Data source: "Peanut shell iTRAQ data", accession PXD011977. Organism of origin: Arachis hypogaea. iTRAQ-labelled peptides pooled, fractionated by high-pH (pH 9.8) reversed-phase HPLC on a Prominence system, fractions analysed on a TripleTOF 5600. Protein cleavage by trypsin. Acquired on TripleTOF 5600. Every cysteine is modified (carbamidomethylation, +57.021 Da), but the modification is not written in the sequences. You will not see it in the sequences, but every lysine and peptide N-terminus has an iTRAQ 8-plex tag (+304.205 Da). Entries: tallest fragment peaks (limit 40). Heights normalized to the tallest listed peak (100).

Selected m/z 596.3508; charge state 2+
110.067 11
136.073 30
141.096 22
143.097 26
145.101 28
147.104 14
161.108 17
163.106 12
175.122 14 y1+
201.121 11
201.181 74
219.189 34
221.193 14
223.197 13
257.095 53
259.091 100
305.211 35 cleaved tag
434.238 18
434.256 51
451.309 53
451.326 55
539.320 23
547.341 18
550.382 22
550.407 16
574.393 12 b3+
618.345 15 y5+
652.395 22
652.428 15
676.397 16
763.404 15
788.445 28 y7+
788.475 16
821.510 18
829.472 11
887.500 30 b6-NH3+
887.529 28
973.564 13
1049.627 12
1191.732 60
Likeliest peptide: VGLAQMLR
Conf.: 0.65
Close rivals: none